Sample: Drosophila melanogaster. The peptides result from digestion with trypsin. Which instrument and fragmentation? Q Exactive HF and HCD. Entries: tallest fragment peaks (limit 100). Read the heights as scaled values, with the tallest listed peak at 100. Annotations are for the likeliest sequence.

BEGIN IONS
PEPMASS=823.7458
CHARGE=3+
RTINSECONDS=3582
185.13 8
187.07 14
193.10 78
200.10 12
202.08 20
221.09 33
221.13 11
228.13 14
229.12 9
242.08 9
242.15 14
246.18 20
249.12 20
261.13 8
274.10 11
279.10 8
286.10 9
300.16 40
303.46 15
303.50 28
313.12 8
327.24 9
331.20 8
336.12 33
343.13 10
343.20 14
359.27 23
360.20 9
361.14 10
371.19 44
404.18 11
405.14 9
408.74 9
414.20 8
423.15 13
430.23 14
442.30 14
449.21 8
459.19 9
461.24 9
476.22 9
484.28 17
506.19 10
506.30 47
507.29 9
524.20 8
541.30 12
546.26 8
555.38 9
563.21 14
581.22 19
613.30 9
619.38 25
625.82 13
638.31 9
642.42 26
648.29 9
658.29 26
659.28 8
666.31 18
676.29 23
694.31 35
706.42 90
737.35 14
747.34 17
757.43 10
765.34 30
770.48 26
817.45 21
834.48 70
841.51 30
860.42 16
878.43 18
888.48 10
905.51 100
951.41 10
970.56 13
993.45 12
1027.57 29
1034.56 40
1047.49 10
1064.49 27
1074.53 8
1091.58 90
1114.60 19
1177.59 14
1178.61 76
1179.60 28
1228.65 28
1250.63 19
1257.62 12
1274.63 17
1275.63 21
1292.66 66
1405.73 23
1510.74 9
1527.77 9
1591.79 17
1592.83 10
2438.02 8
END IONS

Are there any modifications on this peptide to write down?
Yes, this peptide has oxidation on M21.

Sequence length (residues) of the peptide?
A total of 24 residues.

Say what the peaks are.
246.18 y2 +VK | 359.27 y3 +L | 506.30 y4 +M[Oxidation] | 619.38 y5 +I | 706.42 y6 +S | 834.48 y7 +Q | 905.51 y8 +A | 1034.56 y9 +E | 1091.58 y10 +G | 1178.61 y11 +S | 1292.66 y12 +N | 1405.73 y13 +L | 1591.79 y15 +DA | 888.48 y17^2 +AI | 221.09 b2 +GY | 336.12 b3 +D | 423.15 b4 +S | 524.20 b5 +T | 581.22 b6 +G | 694.31 b7 +I | 765.34 b8 +A | 878.43 b9 +I | 993.45 b10 +D | 1064.49 b11 +A | 1177.59 b12 +L | 442.30 y4-CH4SO | 555.38 y5-CH4SO | 642.42 y6-CH4SO | 770.48 y7-CH4SO | 817.45 y7-NH3 | 408.74 y7-H2O^2 | 841.51 y8-CH4SO | 970.56 y9-CH4SO | 1228.65 y12-CH4SO | 1274.63 y12-H2O | 1275.63 y12-NH3 | 638.31 y12-NH3^2 | 405.14 b4-H2O | 506.19 b5-H2O | 563.21 b6-H2O | 676.29 b7-H2O | 747.34 b8-H2O | 860.42 b9-H2O | 193.10 a2 | 666.31 a7 | 737.35 a8 | 185.13 internal-IA | 187.07 internal-DA | 200.10 internal-AQ | 202.08 internal-NS | 228.13 internal-LN | 229.12 internal-ID | 242.15 internal-GIA | 261.13 internal-IM[Oxidation] | 274.10 internal-SGE | 300.16 internal-AID | 343.20 internal-TGIA | 360.20 internal-M[Oxidation]LV | 371.19 internal-AIDA | 414.20 internal-DALN

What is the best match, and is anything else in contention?
  GYDSTGIAIDALNSGEAQSIM[Oxidation]LVK [confident, 99%]